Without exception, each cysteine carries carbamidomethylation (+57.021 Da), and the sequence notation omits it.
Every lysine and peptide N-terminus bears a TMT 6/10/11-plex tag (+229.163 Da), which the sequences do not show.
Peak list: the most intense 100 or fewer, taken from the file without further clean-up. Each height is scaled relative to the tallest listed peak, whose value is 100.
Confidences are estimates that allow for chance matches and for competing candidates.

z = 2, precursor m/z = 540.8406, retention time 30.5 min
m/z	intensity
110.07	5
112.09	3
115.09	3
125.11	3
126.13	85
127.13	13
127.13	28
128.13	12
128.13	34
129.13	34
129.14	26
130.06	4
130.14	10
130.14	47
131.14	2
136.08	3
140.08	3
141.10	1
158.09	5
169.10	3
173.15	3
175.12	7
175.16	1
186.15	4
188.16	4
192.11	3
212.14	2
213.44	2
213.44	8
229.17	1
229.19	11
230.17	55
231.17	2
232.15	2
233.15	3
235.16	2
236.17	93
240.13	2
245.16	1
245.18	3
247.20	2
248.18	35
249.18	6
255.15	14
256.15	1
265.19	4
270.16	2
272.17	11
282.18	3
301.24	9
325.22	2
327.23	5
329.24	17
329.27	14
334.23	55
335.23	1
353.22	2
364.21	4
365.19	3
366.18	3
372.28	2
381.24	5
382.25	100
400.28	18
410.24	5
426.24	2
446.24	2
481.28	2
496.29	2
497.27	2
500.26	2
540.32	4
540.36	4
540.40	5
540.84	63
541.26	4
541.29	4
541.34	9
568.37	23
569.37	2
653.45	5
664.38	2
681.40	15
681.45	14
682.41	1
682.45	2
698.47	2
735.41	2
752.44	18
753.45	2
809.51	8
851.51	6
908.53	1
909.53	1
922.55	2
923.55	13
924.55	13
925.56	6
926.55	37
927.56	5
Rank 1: VAPAIQPR (prob. 0.99)
Modifications: only the fixed ones; Intensity explained: 54%; Bonds covered: 6 of 7; Protein match: Photosystem I P700 chlorophyll a apoprotein A1 (psaA, Q31LJ0); Observed mass: 1079.667 Da; Residues the ladder does not order: P3-A4
Peak annotations:
126.13 → tag reporter
540.84 → p^2
230.17 → intact tag
130.14 → tag reporter
129.13 → tag reporter
128.13 → tag reporter
127.13 → tag reporter
129.14 → tag reporter
568.37 → b4
752.44 → y7
400.28 → b2
329.24 → b1
681.40 → y6
255.15 → y2-17
681.45 → b5
127.13 → tag reporter
128.13 → tag reporter
272.17 → y2
130.14 → tag reporter
301.24 → a1
541.34 → p^2 13C
809.51 → b6
175.12 → y1
653.45 → a5
410.24 → int PAIQ
158.09 → y1-17
282.18 → int PAI
112.09 → Imm-R-17
496.29 → y4-17
372.28 → a2
353.22 → int APAI
231.17 → intact tag 13C
682.45 → b5 13C
664.38 → y6-17
240.13 → int APA
753.45 → y7 13C
131.14 → tag reporter
569.37 → b4 13C
735.41 → y7-17
256.15 → y2-17 13C
682.41 → y6 13C

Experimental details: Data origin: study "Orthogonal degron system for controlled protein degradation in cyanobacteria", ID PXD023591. The origin of the sample is Synechococcus elongatus PCC 7942 = FACHB-805. Sample conditions: strain: PCC 7942; method: TMT labelling, nanoLC-MS/MS Q Exactive HF-X, HCD DDA; mixed conditions: uninduced, 2 h induced, 4 h induced degron system (3 replicates each). For digestion, trypsin was used.